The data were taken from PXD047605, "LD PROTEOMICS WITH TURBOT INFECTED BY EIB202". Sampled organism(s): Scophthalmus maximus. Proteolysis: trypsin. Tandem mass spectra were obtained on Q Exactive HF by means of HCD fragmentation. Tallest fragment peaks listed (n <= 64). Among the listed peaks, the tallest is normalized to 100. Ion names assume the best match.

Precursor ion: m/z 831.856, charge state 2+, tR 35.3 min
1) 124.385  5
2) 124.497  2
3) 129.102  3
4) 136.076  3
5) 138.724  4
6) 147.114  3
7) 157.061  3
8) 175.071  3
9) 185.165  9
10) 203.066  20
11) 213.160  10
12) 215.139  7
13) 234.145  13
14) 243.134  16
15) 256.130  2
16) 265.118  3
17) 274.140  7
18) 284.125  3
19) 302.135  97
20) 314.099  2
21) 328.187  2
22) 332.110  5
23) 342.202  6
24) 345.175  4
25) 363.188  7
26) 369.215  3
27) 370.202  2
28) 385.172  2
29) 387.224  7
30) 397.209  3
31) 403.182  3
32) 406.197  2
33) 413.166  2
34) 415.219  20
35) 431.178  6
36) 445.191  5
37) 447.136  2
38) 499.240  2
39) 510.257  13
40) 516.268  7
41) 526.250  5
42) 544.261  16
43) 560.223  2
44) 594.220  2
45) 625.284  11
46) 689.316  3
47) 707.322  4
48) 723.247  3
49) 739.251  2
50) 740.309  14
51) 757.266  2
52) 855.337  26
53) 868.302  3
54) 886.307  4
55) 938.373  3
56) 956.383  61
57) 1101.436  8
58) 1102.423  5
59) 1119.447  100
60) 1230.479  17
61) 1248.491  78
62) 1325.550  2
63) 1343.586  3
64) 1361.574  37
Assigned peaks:
ion	m/z
y9	1119.447
b3	302.135
y10	1248.491
y8	956.383
y11	1361.574
y7	855.337
b4	415.219
b2	203.066
y10-H2O	1230.479
int(LE)	243.134
b5	544.261
y6	740.309
y2	234.145
y4	510.257
y5	625.284
int(VL)	213.160
int(VL-CO)	185.165
y9-H2O	1101.436
a3	274.140
y3	363.188
a4	387.224
a5	516.268
int(LE-CO)	215.139
int(VLE)	342.202
b5-H2O	526.250
int(TDD)	332.110
y9-NH3	1102.423
b6	707.322
y3-H2O	345.175
b3-H2O	284.125
b4-H2O	397.209
y8-H2O	938.373
y1	147.114
imm. Y	136.076
a2	175.071
int(YT)	265.118
y1-H2O	129.102
b6-H2O	689.316
int(DVL)	328.187
int(TDDD)	447.136
int(LEY)	406.197
y9²⁺	560.223
int(TDD-H2O)	314.099
Best match: SDVLEYTDDDFESK (near certain, 99%)
Modifications: none
Calculated mass: 1661.6944 Da
Intensity explained: 92%
Bonds covered: 12 of 13
Peptide ends: one end was not made by the enzyme